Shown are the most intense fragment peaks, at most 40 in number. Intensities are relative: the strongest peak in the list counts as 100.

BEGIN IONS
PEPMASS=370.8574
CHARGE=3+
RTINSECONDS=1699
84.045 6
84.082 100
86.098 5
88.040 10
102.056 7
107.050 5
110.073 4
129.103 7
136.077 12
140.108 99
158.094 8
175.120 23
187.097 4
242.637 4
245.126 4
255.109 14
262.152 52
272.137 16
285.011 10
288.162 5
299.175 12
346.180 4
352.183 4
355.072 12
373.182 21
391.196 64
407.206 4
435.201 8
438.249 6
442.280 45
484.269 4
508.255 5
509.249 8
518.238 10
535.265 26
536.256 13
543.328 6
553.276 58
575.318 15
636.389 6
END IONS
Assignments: y1 +R at 175.120, y2 +S at 262.152, y3 +E at 391.196, y4 +K[Propionyl] at 575.318, y4 2+ at 288.162, b2 +DR at 272.137, b3 +Y at 435.201, y1-NH3 at 158.094, y2-NH3 at 245.126, y3-H2O at 373.182, y3-H2O 2+ at 187.097, b2-NH3 at 255.109, b4-H2O at 518.238, a1 at 88.040, a3 at 407.206, E-H2O immonium at 84.045, E immonium at 102.056, Y immonium at 136.077
Candidate peptides:
1. DRYTK[Propionyl]ESR | 0.90
Calculated monoisotopic mass: 1109.5465 Da
Error: +3.4 ppm
Matched intensity: 39%
Cleavages seen: 6 of 7
Source protein: Serine/arginine-rich splicing factor 2 (SRSF2, Q01130)
Residues: 48-55
Observed mass: 1109.550 Da
Order not fixed by the main ion series: D1-R2

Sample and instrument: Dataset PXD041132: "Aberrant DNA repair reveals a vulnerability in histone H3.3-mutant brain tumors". The sample material stems from Homo sapiens. Conditions of this sample: strain: U2OS; material: cells (histone gel bands from total extract). Proteins were digested with trypsin. Instrument: Q Exactive HF; fragmentation: HCD.